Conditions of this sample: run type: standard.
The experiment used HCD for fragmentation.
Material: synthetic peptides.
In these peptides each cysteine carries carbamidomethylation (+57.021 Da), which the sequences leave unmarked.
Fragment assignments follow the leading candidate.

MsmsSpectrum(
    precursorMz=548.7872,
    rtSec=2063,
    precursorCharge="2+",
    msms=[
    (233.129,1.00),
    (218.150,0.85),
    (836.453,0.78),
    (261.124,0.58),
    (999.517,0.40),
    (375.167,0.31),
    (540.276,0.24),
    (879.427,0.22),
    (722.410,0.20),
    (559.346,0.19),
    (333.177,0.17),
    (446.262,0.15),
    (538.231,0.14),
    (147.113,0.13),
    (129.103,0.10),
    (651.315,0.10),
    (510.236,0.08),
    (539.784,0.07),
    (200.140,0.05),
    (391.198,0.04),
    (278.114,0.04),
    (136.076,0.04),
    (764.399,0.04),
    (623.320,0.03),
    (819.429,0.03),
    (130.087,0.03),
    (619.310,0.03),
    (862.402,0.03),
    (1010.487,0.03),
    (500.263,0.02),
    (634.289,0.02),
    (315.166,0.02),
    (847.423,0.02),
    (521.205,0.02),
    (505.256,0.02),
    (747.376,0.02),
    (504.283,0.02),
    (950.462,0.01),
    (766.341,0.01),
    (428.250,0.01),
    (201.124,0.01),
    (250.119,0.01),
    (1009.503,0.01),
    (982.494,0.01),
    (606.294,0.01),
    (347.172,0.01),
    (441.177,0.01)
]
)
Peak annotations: 147.113 is y(1), 218.150 is y(2), 333.177 is y(3), 446.262 is y(4), 559.346 is y(5), 722.410 is y(6), 836.453 is y(7), 999.517 is y(8), 500.263 is y(8)^2+, 261.124 is b(2), 375.167 is b(3), 538.231 is b(4), 651.315 is b(5), 764.399 is b(6), 879.427 is b(7), 950.462 is b(8), 129.103 is y(1)-18, 130.087 is y(1)-17, 200.140 is y(2)-18, 201.124 is y(2)-17, 315.166 is y(3)-18, 428.250 is y(4)-18, 819.429 is y(7)-17, 982.494 is y(8)-17, 521.205 is b(4)-17, 634.289 is b(5)-17, 747.376 is b(6)-17, 862.402 is b(7)-17, 233.129 is a(2), 347.172 is a(3), 510.236 is a(4), 623.320 is a(5), 539.784 is parent-18^2+, 540.276 is parent-17^2+, 250.119 is int YN-28, 278.114 is int YN, 391.198 is int NYL, 441.177 is int YNY, 504.283 is int NYLL, 136.076 is imm Y
Putative IDs:
  PYNYLLDAK | 99%
Modified residues: none | Chemical formula: C52H77N11O15 | Share of listed intensity explained: 98%